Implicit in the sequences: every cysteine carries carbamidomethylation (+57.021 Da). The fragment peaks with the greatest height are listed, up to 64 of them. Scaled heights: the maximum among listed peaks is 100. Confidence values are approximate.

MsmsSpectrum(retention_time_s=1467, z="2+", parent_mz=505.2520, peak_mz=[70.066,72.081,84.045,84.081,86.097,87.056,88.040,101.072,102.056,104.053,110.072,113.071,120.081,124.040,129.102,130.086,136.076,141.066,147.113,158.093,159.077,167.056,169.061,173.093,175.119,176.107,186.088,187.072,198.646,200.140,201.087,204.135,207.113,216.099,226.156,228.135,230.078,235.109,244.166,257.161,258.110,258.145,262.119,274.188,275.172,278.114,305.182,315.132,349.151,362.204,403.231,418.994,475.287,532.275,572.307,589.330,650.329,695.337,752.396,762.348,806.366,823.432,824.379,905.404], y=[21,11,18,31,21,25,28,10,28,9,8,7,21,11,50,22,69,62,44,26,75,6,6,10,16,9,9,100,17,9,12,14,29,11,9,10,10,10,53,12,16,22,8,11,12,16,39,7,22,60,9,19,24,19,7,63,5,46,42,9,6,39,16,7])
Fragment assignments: 147.11 -> y1 +K, 275.17 -> y2 +Q, 362.20 -> y3 +S, 475.29 -> y4 +I, 589.33 -> y5 +N, 752.40 -> y6 +Y, 823.43 -> y7 +A, 187.07 -> b2 +GE, 258.11 -> b3 +A, 129.10 -> y1-H2O, 130.09 -> y1-NH3, 257.16 -> y2-H2O, 258.15 -> y2-NH3, 572.31 -> y5-NH3, 169.06 -> b2-H2O, 159.08 -> a2, 173.09 -> int(EA-CO), 200.14 -> int(NI-CO), 201.09 -> int(EA), 207.11 -> int(AY-CO), 216.10 -> int(SQ), 228.14 -> int(NI), 235.11 -> int(AY), 278.11 -> int(YN), 349.15 -> int(AYN), 84.05 -> Imm-E-H2O, 84.08 -> Imm-K-NH3, 86.10 -> Imm-L/I, 87.06 -> Imm-N, 101.07 -> Imm-Q, 102.06 -> Imm-E, 136.08 -> Imm-Y
ID: GEAYNISQK
Conf.: 99%
Mods: none
Elemental formula: C43H68N12O16
Theoretical neutral mass: 1008.4876 Da
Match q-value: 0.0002
Neutral mass: 1008.489 Da
Another precursor seems to contribute: NAEYEEVR, charge 2, m/z 505.23; its peaks: 175.12 -> y1, 186.09 -> b2, 274.19 -> y2, 315.13 -> b3, 403.23 -> y3, 532.28 -> y4, 695.34 -> y5, 824.38 -> y6

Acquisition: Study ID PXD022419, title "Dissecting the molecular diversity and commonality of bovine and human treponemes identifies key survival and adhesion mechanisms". Proteolysis was carried out with trypsin. MS used: Q Exactive.